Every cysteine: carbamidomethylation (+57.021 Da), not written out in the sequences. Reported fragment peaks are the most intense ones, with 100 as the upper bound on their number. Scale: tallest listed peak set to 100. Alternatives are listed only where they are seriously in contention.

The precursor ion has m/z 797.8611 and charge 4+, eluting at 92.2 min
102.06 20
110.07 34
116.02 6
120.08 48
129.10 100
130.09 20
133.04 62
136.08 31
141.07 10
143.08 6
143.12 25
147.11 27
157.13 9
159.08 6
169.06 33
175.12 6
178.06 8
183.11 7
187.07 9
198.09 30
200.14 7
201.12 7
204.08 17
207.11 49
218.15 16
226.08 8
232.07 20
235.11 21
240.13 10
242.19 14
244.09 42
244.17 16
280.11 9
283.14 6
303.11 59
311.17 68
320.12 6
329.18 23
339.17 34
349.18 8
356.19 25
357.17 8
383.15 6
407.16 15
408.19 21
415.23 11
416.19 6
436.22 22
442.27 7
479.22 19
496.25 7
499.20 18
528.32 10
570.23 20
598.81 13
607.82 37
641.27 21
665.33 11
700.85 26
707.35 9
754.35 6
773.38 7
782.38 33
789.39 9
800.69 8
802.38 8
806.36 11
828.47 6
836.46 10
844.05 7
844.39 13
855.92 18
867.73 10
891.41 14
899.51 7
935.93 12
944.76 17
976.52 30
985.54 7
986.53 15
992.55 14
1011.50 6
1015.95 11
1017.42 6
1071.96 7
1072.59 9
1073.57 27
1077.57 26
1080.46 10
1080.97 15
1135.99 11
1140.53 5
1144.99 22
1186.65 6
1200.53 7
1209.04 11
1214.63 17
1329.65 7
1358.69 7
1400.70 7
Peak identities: [(147.11, "y1 +K"), (218.15, "y2 +A"), (436.22, "y4 +SM"), (707.35, "y6 +RD"), (976.52, "y9 +GLV"), (1077.57, "y10 +T"), (1214.63, "y11 +H"), (607.82, "y11²⁺"), (1329.65, "y12 +D"), (665.33, "y12²⁺"), (1400.70, "y13 +A"), (700.85, "y13²⁺"), (782.38, "y14²⁺ +Y"), (855.92, "y15²⁺ +F"), (935.93, "y16²⁺ +C"), (1015.95, "y17²⁺ +C"), (1080.46, "y18²⁺ +E"), (1144.99, "y19²⁺ +E"), (1209.04, "y20²⁺ +K"), (806.36, "y20³⁺"), (844.05, "y21³⁺ +L"), (867.73, "y22³⁺ +A"), (891.41, "y23³⁺ +A"), (944.76, "y24³⁺ +C"), (187.07, "b2 +EG"), (244.09, "b3 +G"), (357.17, "b4 +L"), (129.10, "y1-H2O"), (130.09, "y1-NH3"), (200.14, "y2-H2O"), (201.12, "y2-NH3"), (789.39, "y7-NH3"), (598.81, "y11-H2O²⁺"), (773.38, "y14-H2O²⁺"), (1071.96, "y18-NH3²⁺"), (1135.99, "y19-H2O²⁺"), (1200.53, "y20-NH3²⁺"), (169.06, "b2-H2O"), (226.08, "b3-H2O"), (339.17, "b4-H2O"), (499.20, "b5-H2O"), (570.23, "b6-H2O"), (641.27, "b7-H2O"), (754.35, "b8-H2O"), (1011.50, "b10-H2O"), (1140.53, "b11-H2O"), (102.06, "a1"), (159.08, "a2"), (329.18, "a4"), (143.08, "AA internal"), (204.08, "CA-CO internal"), (207.11, "YA-CO internal"), (232.07, "CA internal"), (235.11, "YA internal"), (242.19, "LK internal"), (303.11, "CAA internal"), (110.07, "Imm-H"), (120.08, "Imm-F"), (133.04, "Imm-C(cam)"), (136.08, "Imm-Y"), (844.39, "y21³⁺ iso1"), (1080.97, "y18²⁺ iso1")]
Suggested sequence: EGGLCAALKEECCFYADHTGLVRDSMAK (99%)
Calculated mass: 3187.4195 Da; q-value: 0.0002; Neutral mass: 3187.415 Da

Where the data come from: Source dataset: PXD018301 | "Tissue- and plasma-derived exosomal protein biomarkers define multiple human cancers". Organisms in this study: Homo sapiens and Mus musculus. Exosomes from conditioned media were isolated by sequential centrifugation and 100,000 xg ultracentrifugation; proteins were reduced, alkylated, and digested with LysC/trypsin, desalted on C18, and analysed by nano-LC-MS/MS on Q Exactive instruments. The sample: strain: Pan02 (pancreatic cancer cell line); material: exosomes from cell culture supernatant; extract: sequential ultracentrifugation, tryptic digest. Proteins were digested with trypsin. Ion dissociation was performed by HCD.